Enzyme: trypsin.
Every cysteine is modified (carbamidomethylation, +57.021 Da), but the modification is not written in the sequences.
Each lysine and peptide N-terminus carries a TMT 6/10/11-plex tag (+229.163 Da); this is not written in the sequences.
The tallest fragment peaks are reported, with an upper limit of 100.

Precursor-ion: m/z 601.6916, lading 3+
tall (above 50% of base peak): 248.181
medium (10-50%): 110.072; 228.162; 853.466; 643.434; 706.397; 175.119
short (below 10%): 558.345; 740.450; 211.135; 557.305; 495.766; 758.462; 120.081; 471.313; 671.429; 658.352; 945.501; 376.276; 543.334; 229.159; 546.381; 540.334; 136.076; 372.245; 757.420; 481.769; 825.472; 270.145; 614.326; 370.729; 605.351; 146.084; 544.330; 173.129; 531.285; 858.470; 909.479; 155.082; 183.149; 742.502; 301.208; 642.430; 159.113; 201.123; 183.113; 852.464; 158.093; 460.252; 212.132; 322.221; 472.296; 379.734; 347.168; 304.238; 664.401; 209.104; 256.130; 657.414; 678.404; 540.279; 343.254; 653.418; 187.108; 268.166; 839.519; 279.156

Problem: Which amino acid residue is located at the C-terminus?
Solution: K = lysine.

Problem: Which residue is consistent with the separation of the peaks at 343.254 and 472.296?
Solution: The residue mass of glutamate (E) is 129.043, which matches the gap of 129.042.

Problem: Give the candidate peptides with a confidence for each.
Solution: LEAYFHAVPGLK (firm, 99%)

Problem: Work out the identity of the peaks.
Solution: 110.07: immonium H | 120.08: immonium F | 136.08: immonium Y | 268.17: int AVP | 322.22: y4++ | 343.25: b1 | 376.28: y1 | 472.30: b2 | 495.77: b6++ | 531.29: b7++ | 543.33: b3 | 546.38: y3 | 643.43: y4 | 678.40: a4 | 706.40: b4 | 742.50: y5 | 825.47: a5 | 853.47: b5
Looks chimeric with: AAVSLSVSTVTPLGDR, charge 3, m/z 601.35; its peaks: 175.12: y1 | 347.17: y3 | 372.25: b2 | 460.25: y4 | 471.31: b3 | 557.31: y5 | 558.35: b4 | 658.35: y6 | 671.43: b5 | 757.42: y7 | 758.46: b6 | 858.47: y8 | 945.50: y9